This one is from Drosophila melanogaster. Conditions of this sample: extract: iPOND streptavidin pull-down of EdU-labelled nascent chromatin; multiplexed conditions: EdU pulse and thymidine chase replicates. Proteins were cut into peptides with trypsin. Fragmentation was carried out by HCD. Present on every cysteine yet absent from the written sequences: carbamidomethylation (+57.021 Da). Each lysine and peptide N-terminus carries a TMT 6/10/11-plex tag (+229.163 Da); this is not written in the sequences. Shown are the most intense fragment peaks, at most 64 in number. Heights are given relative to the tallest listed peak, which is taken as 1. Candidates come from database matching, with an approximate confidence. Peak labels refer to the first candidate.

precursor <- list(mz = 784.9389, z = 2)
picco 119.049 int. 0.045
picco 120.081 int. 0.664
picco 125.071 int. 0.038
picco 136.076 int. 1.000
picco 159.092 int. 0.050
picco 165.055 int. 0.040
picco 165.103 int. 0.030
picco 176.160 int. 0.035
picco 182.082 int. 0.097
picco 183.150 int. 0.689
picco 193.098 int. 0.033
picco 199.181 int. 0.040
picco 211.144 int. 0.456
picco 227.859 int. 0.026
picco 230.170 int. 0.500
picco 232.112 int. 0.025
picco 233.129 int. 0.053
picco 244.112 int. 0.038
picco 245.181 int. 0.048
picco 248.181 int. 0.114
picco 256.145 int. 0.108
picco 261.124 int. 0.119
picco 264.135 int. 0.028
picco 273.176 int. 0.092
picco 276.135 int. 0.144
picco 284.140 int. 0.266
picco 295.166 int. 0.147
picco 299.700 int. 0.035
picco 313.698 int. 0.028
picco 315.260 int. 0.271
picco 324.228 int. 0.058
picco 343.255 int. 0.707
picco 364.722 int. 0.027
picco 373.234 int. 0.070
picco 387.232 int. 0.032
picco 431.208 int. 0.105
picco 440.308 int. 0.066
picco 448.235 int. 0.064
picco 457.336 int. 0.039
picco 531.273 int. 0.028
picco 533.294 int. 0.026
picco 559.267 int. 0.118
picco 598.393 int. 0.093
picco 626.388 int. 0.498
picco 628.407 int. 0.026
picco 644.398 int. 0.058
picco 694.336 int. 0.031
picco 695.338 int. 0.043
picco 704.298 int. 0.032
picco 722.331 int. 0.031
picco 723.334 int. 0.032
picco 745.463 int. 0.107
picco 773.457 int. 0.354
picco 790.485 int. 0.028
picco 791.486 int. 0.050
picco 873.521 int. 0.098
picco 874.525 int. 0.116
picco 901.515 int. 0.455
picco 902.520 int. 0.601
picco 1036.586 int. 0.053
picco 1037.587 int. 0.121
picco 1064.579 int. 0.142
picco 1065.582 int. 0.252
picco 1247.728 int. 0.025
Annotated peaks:
m/z 182.08: y1
m/z 295.17: y2
m/z 343.26: b1
m/z 440.31: b2
m/z 626.39: b3
m/z 773.46: b4
m/z 901.52: b5
m/z 1064.58: b6
m/z 315.26: a1
m/z 598.39: a3
m/z 745.46: a4
m/z 873.52: a5
m/z 1036.59: a6
m/z 183.15: internal-PI-CO
m/z 211.14: internal-PI
m/z 233.13: internal-YP-CO
m/z 256.15: internal-PW-CO
m/z 261.12: internal-YP
m/z 276.14: internal-FQ
m/z 284.14: internal-PW
m/z 324.23: internal-PII
m/z 431.21: internal-PWF
m/z 559.27: internal-PWFQ
m/z 722.33: internal-PWFQY
m/z 120.08: imm F
m/z 136.08: imm Y
m/z 159.09: imm W
m/z 230.17: whole tag
Likeliest peptide: IPWFQYPIIY 0.99
Share of listed intensity explained: 76% | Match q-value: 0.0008 | Protein match: Prohibitin (Phb2, A8DYI6) | Location: 73-82 | Organism: Drosophila melanogaster | Observed mass: 1567.863 Da